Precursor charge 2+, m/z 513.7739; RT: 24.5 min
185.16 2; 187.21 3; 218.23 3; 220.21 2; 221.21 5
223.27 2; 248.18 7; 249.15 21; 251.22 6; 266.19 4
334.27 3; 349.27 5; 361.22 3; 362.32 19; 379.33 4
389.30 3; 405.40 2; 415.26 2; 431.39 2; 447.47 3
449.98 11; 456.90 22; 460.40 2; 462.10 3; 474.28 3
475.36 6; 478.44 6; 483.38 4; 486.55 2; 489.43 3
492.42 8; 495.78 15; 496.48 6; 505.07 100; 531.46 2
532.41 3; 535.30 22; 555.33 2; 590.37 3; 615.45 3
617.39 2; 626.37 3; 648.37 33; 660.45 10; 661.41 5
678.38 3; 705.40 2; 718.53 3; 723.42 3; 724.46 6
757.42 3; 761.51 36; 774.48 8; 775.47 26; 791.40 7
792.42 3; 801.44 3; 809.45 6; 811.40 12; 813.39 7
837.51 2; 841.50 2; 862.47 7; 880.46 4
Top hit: QHILGEMAK, 99%
PTMs: none
Theoretical neutral mass: 1025.5328 Da
Precursor mass error: +0.4 ppm
Bonds covered: 7 of 8
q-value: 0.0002
Neutral mass: 1025.533 Da
Stretches of unproven order: G5-E6
Peak annotations: 218.23 y2 | 248.18 b2-H2O | 249.15 b2-NH3 | 266.19 b2 | 349.27 y3 | 361.22 b3-H2O | 362.32 b3-NH3 | 379.33 b3 | 449.98 y8²⁺ | 474.28 b4-H2O | 475.36 b4-NH3 | 492.42 b4 | 505.07 precursor-H2O²⁺ | 531.46 b5-H2O | 532.41 b5-NH3 | 535.30 y5 | 648.37 y6 | 660.45 b6-H2O | 678.38 b6 | 761.51 y7 | 791.40 b7-H2O | 809.45 b7 | 862.47 b8-H2O | 880.46 b8

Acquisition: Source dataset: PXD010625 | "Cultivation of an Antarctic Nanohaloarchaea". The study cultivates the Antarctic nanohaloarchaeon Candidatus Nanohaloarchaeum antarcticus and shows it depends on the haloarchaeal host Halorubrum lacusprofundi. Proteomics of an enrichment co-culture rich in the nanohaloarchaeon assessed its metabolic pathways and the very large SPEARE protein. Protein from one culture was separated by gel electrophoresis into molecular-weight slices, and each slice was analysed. The sample: run type: fraction series; organism: Candidatus Nanohaloarchaeum antarcticus with Halorubrum lacusprofundi (enrichment co-culture); material: cells (whole cell protein extract); extract: SDS-PAGE gel slice, in-gel trypsin digest; fraction: gel slice 52-95 kDa. Peptides were produced with trypsin as the protease. Run on Orbitrap Fusion Lumos. Low-resolution MS/MS; allow 0.5 m/z on fragment masses.